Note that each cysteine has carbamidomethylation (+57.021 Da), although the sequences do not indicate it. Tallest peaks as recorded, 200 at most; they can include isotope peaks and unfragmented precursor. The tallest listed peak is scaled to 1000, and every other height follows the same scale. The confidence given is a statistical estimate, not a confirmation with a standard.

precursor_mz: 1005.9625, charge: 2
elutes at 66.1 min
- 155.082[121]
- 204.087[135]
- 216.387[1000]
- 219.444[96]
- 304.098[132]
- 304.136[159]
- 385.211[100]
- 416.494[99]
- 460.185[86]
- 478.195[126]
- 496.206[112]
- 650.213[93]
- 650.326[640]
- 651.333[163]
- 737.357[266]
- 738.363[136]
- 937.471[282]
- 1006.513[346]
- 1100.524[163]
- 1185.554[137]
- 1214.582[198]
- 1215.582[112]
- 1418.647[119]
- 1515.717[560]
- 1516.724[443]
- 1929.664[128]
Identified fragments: 650.326: y6, 737.357: y7, 937.471: y9, 1100.524: y10, 1214.582: y11, 1418.647: y13, 1515.717: y14, 496.206: b5, 478.195: b5-H2O, 155.082: int. PG, 651.333: y6 13C, 738.363: y7 13C, 1215.582: y11 13C, 1516.724: y14 13C
Leading candidate: SSYGTPGFNYSLSPGSFSR
Match probability: 90%
PTMs: none; Matched intensity: 58%; Bonds covered: 7 of 18; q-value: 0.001; Neutral mass: 2009.910 Da; Cleavage: one end was not made by the enzyme; Stretches of unproven order: S1-T5, G7-F8, S11-L12, P14-R19

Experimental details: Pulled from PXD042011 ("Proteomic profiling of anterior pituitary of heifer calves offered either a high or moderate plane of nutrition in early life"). Species sampled: Bos taurus. Proteins were proteolysed with trypsin. MS2 spectra: HCD, acquired on Q Exactive HF.